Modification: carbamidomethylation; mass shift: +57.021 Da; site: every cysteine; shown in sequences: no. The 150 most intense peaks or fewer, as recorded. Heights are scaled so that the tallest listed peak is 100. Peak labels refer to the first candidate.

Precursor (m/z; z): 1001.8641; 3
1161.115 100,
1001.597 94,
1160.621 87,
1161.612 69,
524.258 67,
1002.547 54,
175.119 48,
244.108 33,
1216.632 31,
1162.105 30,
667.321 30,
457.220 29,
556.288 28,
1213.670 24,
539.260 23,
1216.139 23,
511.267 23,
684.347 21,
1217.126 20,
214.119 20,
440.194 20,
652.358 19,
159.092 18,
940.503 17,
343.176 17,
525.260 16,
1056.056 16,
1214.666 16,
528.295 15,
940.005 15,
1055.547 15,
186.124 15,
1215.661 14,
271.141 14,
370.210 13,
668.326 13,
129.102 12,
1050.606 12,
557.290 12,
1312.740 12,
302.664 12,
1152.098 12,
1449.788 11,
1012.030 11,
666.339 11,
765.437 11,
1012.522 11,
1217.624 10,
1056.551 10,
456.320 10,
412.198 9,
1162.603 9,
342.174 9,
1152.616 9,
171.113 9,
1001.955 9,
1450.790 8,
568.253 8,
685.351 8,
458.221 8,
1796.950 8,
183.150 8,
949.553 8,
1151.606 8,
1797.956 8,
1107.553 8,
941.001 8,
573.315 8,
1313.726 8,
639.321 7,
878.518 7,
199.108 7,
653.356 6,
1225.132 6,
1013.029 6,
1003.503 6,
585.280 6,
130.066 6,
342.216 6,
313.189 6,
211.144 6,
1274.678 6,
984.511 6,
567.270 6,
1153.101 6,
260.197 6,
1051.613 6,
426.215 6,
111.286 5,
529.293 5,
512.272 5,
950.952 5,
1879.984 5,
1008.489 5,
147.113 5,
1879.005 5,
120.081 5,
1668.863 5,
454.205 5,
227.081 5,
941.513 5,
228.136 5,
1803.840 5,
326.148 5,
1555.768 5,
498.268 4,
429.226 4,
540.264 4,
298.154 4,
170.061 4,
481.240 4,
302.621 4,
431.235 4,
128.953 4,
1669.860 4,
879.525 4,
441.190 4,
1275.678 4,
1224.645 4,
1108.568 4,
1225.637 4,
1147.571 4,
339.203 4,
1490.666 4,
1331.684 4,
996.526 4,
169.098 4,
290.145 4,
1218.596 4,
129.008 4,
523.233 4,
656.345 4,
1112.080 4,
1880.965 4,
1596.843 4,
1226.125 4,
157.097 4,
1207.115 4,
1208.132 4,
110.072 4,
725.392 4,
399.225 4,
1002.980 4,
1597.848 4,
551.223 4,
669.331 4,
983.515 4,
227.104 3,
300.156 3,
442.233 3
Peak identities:
175.119 y_1 +R
290.145 y_2 +D
524.258 y_4 +PH
652.358 y_5 +K
765.437 y_6 +L
878.518 y_7 +L
949.553 y_8 +A
1050.606 y_9 +T
1213.670 y_10 +Y
1312.740 y_11 +V
1449.788 y_12 +H
1879.005 y_16
940.005 y_16++
983.515 y_17++ +S
1012.030 y_18++ +G
1055.547 y_19++ +S
1112.080 y_20++ +L
1160.621 y_21++ +P
1224.645 y_22++ +Q
244.108 b_2 +WG
343.176 b_3 +V
457.220 b_4 +N
556.288 b_5 +V
684.347 b_6 +Q
1151.606 y_21-H2O++
1216.139 y_22-NH3++
440.194 b_4-NH3
539.260 b_5-NH3
666.339 b_6-H2O
667.321 b_6-NH3
1107.553 b_11-H2O
429.226 a_4
528.295 a_5
129.102 internal GV-CO
157.097 internal GV
169.098 internal PA
183.150 internal PL-CO
186.124 internal VN-CO
211.144 internal PL
214.119 internal VN
228.136 internal VQ
271.141 internal GVN
313.189 internal VNV
339.203 internal QPL
370.210 internal GVNV
442.233 internal PLSGS
567.270 internal PANFH
110.072 Imm-H
120.081 Imm-F
159.092 Imm-W
458.221 b_4 M+1
525.260 y_4 M+1
529.293 a_5 M+1
540.264 b_5-NH3 M+1
557.290 b_5 M+1
653.356 y_5 M+1
668.326 b_6-NH3 M+1
669.331 b_6-NH3 M+2
685.351 b_6 M+1
879.525 y_7 M+1
940.503 y_16++ M+1
941.001 y_16++ M+2
1051.613 y_9 M+1
1056.056 y_19++ M+1
1056.551 y_19++ M+2
1152.098 y_21-H2O++ M+1
1161.115 y_21++ M+1
1161.612 y_21++ M+2
1162.105 y_21++ M+3
1214.666 y_10 M+1
1215.661 y_10 M+2
1216.632 y_22-NH3++ M+1
1217.126 y_22-NH3++ M+2
1217.624 y_22-NH3++ M+3
1450.790 y_12 M+1
Putative peptide: WGVNVQPLSGSPANFHVYTALLKPHDR, 0.99
Chemical formula: C138H207N39O37
Calculated monoisotopic mass: 3002.5515 Da
Intensity explained: 68%
Backbone bonds with an ion: 21 of 26
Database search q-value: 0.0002
From protein: Serine hydroxymethyltransferase (LOC100843106, I1GNI8)
Taxon: Brachypodium distachyon

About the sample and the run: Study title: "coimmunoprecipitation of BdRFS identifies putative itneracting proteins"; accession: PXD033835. Taxonomy: Brachypodium distachyon. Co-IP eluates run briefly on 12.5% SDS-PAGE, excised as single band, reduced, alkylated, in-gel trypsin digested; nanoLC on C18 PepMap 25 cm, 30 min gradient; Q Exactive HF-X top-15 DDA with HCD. Recorded for this sample: material: leaf; health: healthy; extract: co-immunoprecipitation eluate, in-gel trypsin digest. Proteins were digested with trypsin. Fragmentation used: HCD.